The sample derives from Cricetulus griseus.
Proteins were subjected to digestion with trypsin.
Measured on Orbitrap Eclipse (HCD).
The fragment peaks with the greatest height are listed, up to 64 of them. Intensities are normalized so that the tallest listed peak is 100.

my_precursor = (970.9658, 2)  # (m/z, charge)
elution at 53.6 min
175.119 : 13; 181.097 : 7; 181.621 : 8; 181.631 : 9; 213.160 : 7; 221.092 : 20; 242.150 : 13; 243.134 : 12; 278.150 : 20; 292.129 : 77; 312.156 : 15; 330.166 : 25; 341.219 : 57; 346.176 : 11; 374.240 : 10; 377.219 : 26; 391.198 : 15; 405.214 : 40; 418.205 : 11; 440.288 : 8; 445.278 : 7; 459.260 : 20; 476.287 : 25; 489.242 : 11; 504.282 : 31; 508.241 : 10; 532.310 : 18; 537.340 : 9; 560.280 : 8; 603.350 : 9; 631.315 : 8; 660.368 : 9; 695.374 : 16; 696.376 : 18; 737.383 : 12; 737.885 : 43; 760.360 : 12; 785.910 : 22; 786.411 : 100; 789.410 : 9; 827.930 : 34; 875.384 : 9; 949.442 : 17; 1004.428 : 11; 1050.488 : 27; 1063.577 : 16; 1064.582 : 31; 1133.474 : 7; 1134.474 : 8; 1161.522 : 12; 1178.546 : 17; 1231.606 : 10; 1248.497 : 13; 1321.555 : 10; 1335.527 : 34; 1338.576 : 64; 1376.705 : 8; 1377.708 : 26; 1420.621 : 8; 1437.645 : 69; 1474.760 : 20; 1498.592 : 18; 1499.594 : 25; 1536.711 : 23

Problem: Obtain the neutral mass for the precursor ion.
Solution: Take the m/z, subtract 1.00728, multiply what remains by 2, and you get 1939.917 Da.

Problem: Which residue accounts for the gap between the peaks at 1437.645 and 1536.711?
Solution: Spacing 99.066 -> valine (V), residue mass 99.068.

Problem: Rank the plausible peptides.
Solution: {"YGALVVC[+57.0215]QTC[+57.0215]EQSANLK": "high"}

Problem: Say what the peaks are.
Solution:
374.240 → y3 +NLK
445.278 → y4 +A
532.310 → y5 +S
660.368 → y6 +Q
789.410 → y7 +E
949.442 → y8 +C[+57.0215]
1050.488 → y9 +T
1178.546 → y10 +Q
1338.576 → y11 +C[+57.0215]
1437.645 → y12 +V
1536.711 → y13 +V
221.092 → b2 +YG
292.129 → b3 +A
405.214 → b4 +L
504.282 → b5 +V
603.350 → b6 +V
1161.522 → y10-NH3
1321.555 → y11-NH3
1420.621 → y12-NH3
377.219 → a4
476.287 → a5
242.150 → int GAL
341.219 → int GALV

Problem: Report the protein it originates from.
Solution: Elongation factor Ts, mitochondrial (Tsfm, G3HW62), residues 233 to 249.